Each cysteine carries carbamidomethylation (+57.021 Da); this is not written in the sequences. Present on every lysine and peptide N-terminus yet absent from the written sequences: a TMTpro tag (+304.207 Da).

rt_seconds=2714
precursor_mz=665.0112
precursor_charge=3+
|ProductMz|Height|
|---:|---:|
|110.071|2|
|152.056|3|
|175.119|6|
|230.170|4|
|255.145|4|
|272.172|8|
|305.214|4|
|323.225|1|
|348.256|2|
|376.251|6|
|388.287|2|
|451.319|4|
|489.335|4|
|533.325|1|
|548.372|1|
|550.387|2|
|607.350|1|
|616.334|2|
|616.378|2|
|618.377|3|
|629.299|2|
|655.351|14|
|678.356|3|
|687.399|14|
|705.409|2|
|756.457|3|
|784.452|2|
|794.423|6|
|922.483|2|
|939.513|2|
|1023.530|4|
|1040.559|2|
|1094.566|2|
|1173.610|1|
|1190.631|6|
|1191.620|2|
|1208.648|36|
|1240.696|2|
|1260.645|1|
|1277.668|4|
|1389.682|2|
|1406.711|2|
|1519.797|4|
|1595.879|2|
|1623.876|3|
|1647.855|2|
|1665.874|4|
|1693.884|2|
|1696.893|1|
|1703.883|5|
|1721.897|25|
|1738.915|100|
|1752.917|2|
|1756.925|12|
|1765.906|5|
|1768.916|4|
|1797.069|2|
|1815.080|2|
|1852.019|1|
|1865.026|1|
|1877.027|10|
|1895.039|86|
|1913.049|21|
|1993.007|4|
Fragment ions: 175.119 y1 +R, 272.172 y2 +P, 655.351 y6, 939.513 y8 +QR, 1040.559 y9 +T, 1208.648 y11 +PA, 376.251 b1 +A, 489.335 b2 +L, 618.377 b3 +E, 255.145 y2-NH3, 794.423 y7-NH3, 922.483 y8-NH3, 1023.530 y9-NH3, 1094.566 y10-NH3, 1190.631 y11-H2O, 1191.620 y11-NH3, 1277.668 y12-H3PO4, 1406.711 y13-H3PO4, 1519.797 y14-H3PO4, 687.399 b4-H3PO4, 784.452 b5-H3PO4, 1240.696 b9-H3PO4, 1623.876 b13-H3PO4, 348.256 a1, 1993.007 parent, 305.214 tag ion
Putative peptide: ALES[Phospho]PATQRPQASPR, firm, 99%
Modified residues: phosphorylation on S4; Formula: C75[13C]7H139N24[15N]2O29P; Matched intensity: 31%; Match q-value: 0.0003; Organism: Mus musculus; Residues whose order the peaks leave open: P5-A6, Q8-R9, P10-S13

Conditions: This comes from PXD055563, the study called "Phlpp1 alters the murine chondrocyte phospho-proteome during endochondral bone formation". In terms of species, the sample is from Mus musculus. Experimental condition: material: chondrocytes; extract: phosphopeptide enriched (Fe-NTA); fraction: 02. Digestion of the proteins employed trypsin. MS/MS acquired on Orbitrap Fusion Lumos.